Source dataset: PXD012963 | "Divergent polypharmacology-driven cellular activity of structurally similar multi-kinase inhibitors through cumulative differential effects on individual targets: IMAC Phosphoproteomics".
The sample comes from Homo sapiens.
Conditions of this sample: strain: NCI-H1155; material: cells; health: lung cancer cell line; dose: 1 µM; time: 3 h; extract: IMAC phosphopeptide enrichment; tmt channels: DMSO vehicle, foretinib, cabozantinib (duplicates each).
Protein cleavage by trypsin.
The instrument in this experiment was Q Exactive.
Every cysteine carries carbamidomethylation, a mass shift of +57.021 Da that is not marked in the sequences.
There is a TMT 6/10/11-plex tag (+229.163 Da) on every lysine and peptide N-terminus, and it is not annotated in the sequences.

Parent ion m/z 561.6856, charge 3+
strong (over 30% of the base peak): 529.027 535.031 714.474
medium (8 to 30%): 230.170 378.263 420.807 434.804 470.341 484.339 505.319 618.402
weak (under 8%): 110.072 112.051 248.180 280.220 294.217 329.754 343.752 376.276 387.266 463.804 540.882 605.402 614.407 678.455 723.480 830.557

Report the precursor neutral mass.
Taking the proton mass 1.00728 off the m/z and then multiplying by 3 gives 1682.035 Da.

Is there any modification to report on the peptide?
Yes, list phosphorylation on S3.

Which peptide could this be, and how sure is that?
KVS[Phospho]LVLEK
ID confidence: 99%

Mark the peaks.
230.170 -> tag ion, 294.217 -> b1²⁺, 343.752 -> b2²⁺, 376.276 -> y1, 378.263 -> b3-H3PO4²⁺, 434.804 -> b4-H3PO4²⁺, 484.339 -> b5-H3PO4²⁺, 505.319 -> y2, 529.027 -> precursor-H3PO4³⁺, 540.882 -> b6-H3PO4²⁺, 605.402 -> b7-H3PO4²⁺, 618.402 -> y3, 830.557 -> y5

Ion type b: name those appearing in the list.
b1 and b2.

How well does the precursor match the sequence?
A theoretical m/z of 561.6857 puts the error at -0.1 ppm.